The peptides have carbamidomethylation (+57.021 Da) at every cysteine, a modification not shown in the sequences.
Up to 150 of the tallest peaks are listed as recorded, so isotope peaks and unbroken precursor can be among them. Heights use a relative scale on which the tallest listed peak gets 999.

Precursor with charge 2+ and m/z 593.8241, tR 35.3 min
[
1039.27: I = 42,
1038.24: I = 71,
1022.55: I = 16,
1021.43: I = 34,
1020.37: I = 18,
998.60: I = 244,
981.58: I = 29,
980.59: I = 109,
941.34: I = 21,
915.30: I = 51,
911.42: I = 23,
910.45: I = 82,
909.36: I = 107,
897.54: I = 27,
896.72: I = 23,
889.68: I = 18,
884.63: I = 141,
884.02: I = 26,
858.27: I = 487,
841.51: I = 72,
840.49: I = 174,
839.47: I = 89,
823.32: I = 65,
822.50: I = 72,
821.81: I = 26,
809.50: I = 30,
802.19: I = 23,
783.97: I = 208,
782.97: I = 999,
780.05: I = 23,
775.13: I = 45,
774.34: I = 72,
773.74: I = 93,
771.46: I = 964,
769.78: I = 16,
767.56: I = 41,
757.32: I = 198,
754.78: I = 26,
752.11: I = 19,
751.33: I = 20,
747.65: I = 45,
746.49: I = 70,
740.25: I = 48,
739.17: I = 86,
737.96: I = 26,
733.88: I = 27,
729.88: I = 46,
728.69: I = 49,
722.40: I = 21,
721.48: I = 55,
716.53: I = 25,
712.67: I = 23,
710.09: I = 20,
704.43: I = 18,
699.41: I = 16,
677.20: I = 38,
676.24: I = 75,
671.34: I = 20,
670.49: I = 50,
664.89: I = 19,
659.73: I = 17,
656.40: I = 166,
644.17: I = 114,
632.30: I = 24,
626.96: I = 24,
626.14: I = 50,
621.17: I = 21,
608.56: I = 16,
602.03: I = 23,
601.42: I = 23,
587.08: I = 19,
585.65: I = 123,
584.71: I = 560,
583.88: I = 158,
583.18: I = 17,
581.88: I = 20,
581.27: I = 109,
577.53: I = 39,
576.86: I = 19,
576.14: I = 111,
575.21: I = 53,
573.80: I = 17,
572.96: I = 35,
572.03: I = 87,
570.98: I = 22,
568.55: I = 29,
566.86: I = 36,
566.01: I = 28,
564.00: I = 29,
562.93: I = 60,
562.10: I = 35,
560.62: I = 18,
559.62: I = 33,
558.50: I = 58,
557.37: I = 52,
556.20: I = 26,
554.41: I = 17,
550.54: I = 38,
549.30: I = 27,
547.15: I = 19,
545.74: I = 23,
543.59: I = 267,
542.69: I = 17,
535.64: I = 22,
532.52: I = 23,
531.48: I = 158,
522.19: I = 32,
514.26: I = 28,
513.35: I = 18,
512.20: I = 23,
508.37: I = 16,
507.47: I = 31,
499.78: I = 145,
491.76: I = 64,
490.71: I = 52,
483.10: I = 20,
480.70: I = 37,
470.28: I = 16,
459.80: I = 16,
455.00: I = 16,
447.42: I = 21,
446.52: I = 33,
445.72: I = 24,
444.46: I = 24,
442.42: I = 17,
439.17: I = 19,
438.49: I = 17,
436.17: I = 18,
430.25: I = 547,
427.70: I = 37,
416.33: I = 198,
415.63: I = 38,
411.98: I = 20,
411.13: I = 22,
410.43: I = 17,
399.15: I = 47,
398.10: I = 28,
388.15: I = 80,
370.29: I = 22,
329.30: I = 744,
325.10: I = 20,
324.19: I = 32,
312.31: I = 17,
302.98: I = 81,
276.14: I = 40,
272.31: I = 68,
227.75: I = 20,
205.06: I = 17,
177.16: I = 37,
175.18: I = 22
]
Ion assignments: 175.18 y1 | 329.30 y3 | 430.25 y4 | 543.59 y5 | 656.40 y6 | 771.46 y7 | 884.63 y8 | 998.60 y9 | 499.78 y9^2 | 302.98 b3 | 416.33 b4 | 531.48 b5 | 644.17 b6 | 757.32 b7 | 858.27 b8 | 980.59 y9-18 | 399.15 b4-17 | 514.26 b5-17 | 840.49 b8-18 | 897.54 b9-18 | 388.15 a4 | 584.71 parent-18^2 | 532.52 b5 13C
Ranking: {"STNIDLITGPR": "firm, 99%"}
Modified residues: none
Formula: C50H87N15O18
Calculated mass: 1185.6354 Da
Error: -1.4 ppm
Backbone bonds with an ion: 8 of 10
Protein: Pectate lyase L like protein (BN1708_014348, A0A0G4LUV4)
Residues: 361-371
Species: Verticillium longisporum
Neutral mass: 1185.634 Da
Stretches of unproven order: S1-T2, G9-P10

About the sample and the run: Species of origin: Verticillium longisporum. Experimental condition: strain: Vl43; material: culture supernatant (exoproteome); medium: simulated xylem medium; time: 4 days in test medium after 4 days pre-culture. Proteins were subjected to digestion with trypsin. The measurements used LTQ Orbitrap Velos as the mass spectrometer and CID for fragmentation. The fragment scans are low resolution (about ±0.5 m/z).